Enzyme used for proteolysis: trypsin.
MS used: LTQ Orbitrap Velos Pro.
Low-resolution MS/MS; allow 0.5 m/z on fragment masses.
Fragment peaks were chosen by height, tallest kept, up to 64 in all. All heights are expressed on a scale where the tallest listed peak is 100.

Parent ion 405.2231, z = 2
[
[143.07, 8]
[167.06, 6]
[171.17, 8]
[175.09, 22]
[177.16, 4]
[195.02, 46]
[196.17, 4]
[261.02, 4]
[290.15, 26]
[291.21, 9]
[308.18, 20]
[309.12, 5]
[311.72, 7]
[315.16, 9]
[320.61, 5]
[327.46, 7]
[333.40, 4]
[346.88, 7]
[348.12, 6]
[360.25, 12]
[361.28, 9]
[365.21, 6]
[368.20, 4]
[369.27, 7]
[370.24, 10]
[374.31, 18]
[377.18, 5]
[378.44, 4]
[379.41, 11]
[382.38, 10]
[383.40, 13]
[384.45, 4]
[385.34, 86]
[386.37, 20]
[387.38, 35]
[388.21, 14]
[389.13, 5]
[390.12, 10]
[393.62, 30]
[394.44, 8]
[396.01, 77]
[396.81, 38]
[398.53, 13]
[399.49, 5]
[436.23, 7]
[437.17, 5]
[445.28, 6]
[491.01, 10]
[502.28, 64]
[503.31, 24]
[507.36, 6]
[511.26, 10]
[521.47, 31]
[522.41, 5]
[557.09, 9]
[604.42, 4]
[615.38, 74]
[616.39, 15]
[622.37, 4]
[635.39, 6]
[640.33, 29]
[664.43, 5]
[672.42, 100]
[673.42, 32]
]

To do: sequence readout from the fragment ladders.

Neutral precursor mass: 808.432 Da, from m/z 405.2231 at charge 2+.

y ladder, starting at 19.018 for water plus a proton, read from the C-terminus:
y1 175.09: +156.07 = R
y3 374.31: +199.22 = possibly A + K/Q
y4 445.28: +70.97 = A
y5 502.28: +57.00 = G
y6 615.38: +113.10 = L/I
y7 672.42: +57.04 = G
From the last y ion to the whole peptide (MH+): 137.02 = H

Reading from the N-terminal end, the b series starts at a proton (1.007):
b2 195.02: +194.01 = possibly G + H, or P + P
b3 308.18: +113.16 = L/I
b4 365.21: +57.03 = G
b5 436.23: +71.02 = A
b6 507.36: +71.13 = A
b7 635.39: +128.03 = K/Q
Step from the last b ion to MH+ less water: 156.04 = R

The matched peptide is HGLGAAQR, calculated mass 808.430 Da. These steps cannot tell L from I or K from Q.

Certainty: near certain
Peak identities:
167.06	a2
175.09	y1
177.16	b2-H2O
195.02	b2
290.15	b3-H2O
308.18	b3
365.21	b4
374.31	y3
396.01	p-H2O++
436.23	b5
445.28	y4
502.28	y5
503.31	y5 M+1
507.36	b6
615.38	y6
616.39	y6 M+1
635.39	b7
672.42	y7
673.42	y7 M+1